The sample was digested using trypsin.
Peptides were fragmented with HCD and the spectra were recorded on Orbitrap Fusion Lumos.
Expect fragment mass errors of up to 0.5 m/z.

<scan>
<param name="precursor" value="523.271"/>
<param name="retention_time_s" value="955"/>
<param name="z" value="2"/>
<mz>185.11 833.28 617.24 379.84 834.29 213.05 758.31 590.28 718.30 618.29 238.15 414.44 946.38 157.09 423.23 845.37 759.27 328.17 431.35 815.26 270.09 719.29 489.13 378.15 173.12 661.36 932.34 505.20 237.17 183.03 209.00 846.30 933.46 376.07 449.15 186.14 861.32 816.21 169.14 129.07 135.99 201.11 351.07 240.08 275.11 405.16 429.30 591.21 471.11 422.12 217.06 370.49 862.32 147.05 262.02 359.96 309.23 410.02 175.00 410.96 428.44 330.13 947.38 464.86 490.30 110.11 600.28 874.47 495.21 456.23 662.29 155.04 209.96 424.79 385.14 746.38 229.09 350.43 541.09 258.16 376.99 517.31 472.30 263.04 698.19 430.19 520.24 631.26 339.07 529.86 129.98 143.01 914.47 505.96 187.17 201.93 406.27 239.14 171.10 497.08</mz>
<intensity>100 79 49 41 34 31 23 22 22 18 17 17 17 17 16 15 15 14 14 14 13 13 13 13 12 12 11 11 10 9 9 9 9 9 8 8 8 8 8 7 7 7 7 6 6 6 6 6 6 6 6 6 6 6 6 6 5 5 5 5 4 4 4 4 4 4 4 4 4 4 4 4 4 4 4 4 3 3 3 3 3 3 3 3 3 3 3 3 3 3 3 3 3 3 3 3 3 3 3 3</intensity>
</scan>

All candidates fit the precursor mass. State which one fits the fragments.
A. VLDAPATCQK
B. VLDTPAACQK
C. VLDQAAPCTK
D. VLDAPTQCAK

Candidate B. Matched b and y ions per candidate: 9 for A, 14 for B, 10 for C and 8 for D.

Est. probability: 0.99
Fragment annotation: y1-H2O = 129.07 | y1 = 147.05 | a2 = 185.11 | b2 = 213.05 | y2 = 275.11 | b3 = 328.17 | y3 = 378.15 | b4 = 429.30 | y4 = 449.15 | y5 = 520.24 | y6 = 617.24 | y6 13C = 618.29 | y7 = 718.30 | y7 13C = 719.29 | y8 = 833.28 | y8 13C = 834.29 | y9 = 946.38 | y9 13C = 947.38